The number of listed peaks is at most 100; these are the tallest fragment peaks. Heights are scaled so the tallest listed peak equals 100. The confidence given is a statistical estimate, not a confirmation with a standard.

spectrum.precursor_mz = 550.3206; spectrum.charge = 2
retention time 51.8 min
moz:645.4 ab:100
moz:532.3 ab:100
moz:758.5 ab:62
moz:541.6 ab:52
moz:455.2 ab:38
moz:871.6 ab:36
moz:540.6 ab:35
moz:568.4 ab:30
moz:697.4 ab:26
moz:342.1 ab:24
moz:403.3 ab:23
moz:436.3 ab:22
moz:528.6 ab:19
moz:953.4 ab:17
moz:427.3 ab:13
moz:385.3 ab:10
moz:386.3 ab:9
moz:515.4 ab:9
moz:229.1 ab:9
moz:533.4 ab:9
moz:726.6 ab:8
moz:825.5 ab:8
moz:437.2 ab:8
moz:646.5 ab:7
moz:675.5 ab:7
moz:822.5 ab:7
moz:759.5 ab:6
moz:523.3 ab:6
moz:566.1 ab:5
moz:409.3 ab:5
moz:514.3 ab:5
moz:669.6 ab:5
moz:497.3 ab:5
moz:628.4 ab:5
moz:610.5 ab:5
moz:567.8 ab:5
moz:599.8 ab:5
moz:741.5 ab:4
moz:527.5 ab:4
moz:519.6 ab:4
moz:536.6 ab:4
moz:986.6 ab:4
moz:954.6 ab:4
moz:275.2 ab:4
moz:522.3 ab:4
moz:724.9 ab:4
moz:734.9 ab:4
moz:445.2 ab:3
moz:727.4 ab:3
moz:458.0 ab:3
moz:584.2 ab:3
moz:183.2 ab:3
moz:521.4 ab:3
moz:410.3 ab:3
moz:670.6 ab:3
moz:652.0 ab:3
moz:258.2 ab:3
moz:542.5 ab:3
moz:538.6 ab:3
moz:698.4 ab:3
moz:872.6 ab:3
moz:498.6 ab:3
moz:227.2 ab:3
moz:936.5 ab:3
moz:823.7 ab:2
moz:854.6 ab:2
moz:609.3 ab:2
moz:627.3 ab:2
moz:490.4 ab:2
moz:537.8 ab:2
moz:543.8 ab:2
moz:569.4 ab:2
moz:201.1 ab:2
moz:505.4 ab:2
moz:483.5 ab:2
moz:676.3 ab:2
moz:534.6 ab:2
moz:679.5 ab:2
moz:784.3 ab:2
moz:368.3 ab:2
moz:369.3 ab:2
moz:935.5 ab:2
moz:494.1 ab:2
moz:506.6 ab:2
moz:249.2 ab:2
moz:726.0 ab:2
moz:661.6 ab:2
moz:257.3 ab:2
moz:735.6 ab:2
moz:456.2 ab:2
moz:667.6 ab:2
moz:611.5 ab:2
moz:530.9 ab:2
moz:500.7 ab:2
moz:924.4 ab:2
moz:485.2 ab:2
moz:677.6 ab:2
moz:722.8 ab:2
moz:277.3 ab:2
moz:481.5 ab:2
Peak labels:
y2 +QK 275.2
y3 +Q 403.3
y4 +E 532.3
y5 +L 645.4
y6 +L 758.5
y7 +I 871.6
y7²⁺ 436.3
y8 +D 986.6
b2 +LD 229.1
b3 +I 342.1
b4 +L 455.2
b5 +L 568.4
b6 +E 697.4
b7 +Q 825.5
b8 +Q 953.4
y3-H2O 385.3
y4-H2O 514.3
y6-NH3 741.5
b6-H2O 679.5
b8-NH3 936.5
a2 201.1
a4 or y7-H2O²⁺ 427.3
prec-H2O²⁺ 541.6
b4 13C 456.2
y4 13C 533.4
b5 13C 569.4
y5 13C 646.5
b6 13C 698.4
y6 13C 759.5
y7 13C 872.6
b8 13C 954.6
Peptide: LDILLEQQK
P(correct): 99%
Alternatives: none
Modifications: none | Elemental formula: C49H86N12O16 | Monoisotopic mass: 1098.6285 Da | Backbone bonds with an ion: 8 of 8 | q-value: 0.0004 | Species: Bacteroides thetaiotaomicron

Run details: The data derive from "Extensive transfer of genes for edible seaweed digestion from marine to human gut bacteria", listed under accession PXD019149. The sample is from Bacteroides thetaiotaomicron. The protease used was trypsin. Measured on LTQ Orbitrap Classic (CID). Fragments were measured at unit resolution, so match them within 0.5 m/z.